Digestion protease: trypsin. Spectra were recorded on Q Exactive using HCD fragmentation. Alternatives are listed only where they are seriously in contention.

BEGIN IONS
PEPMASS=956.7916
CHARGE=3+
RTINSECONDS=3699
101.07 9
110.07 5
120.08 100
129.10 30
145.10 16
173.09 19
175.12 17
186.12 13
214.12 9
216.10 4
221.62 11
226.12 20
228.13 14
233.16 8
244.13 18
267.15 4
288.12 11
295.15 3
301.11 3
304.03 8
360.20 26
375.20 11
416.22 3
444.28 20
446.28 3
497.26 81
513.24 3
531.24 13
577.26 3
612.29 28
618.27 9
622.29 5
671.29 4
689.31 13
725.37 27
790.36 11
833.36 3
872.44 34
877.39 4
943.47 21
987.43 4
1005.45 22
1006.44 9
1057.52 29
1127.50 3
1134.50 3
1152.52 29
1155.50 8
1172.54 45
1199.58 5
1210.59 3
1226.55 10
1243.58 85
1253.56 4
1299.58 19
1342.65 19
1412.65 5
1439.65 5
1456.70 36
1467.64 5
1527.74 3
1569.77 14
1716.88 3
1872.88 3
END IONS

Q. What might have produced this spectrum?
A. TADKDSATSQFFINVADNAFLDHGQR (firm, 99%)

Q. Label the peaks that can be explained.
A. [(101.07, "imm(Q)"), (110.07, "imm(H)"), (120.08, "imm(F)"), (145.10, "a2"), (173.09, "b2"), (175.12, "y1"), (186.12, "internal-NV-CO"), (214.12, "internal-NV"), (216.10, "internal-SQ"), (228.13, "internal-IN"), (244.13, "internal-DK"), (267.15, "internal-FF-CO"), (288.12, "b3"), (295.15, "internal-FF"), (301.11, "internal-ADN"), (360.20, "y3"), (375.20, "internal-FIN"), (416.22, "b4"), (497.26, "y4"), (513.24, "b5-H2O"), (531.24, "b5"), (612.29, "y5"), (618.27, "b6"), (622.29, "y11 2+"), (671.29, "b7-H2O"), (689.31, "b7"), (725.37, "y6"), (790.36, "b8"), (872.44, "y7"), (877.39, "b9"), (943.47, "y8"), (987.43, "b10-H2O"), (1005.45, "b10"), (1057.52, "y9"), (1134.50, "b11-H2O"), (1152.52, "b11"), (1172.54, "y10"), (1226.55, "y11-NH3"), (1243.58, "y11"), (1299.58, "b12"), (1342.65, "y12"), (1456.70, "y13"), (1569.77, "y14")]

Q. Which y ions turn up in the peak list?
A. y1, y3, y4, y5, y6, y7, y8, y9, y10, y11, y12, y13 and y14.

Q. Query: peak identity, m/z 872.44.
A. m/z 872.44 is assigned as y7, that is, the last 7 residues (FLDHGQR), charge 1+.